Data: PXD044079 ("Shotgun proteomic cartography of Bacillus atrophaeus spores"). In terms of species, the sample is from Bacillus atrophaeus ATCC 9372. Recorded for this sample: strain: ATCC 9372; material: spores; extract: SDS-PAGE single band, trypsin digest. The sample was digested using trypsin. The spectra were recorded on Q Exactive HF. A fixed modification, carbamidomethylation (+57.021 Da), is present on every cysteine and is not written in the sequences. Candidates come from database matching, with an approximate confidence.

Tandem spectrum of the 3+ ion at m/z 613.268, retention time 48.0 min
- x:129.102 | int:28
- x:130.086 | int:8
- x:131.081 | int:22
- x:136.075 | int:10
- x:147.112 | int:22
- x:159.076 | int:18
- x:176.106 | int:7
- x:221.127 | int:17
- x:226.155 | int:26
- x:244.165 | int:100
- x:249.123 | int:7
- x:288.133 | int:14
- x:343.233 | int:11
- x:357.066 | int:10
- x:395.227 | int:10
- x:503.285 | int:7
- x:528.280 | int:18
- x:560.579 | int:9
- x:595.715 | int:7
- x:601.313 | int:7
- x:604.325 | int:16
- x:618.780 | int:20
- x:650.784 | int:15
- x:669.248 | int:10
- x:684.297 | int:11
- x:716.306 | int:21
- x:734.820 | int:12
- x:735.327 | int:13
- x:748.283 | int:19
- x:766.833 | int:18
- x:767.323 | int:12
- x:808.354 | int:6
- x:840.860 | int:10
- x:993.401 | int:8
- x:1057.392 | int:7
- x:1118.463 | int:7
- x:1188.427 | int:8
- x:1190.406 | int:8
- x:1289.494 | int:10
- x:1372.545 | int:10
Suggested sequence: GTFTMHM(+15.99)DHYEEVPK, probability 0.95
Elemental formula: C80H116N20O26S2
Theoretical neutral mass: 1836.7811 Da
Matched intensity: 62%
Backbone bonds with an ion: 8 of 14
Source protein: Elongation factor G (fusA, A0ABN3ZF15)
Protein positions: 665-679
Neutral mass: 1836.782 Da
Stretches of unproven order: G1-T2, H6-Y10
Assigned peaks: 147.11 y(1); 244.17 y(2); 343.23 y(3); 601.31 y(5); 650.78 y(10)^2; 716.31 y(11)^2; 766.83 y(12)^2; 560.58 y(13)^3; 159.08 b(2); 748.28 b(12)^2; 129.10 y(1)-18; 130.09 y(1)-17; 226.16 y(2)-18; 288.13 b(3)-18; 131.08 a(2); 221.13 int(TF-28); 249.12 int(TF); 136.08 immonium Y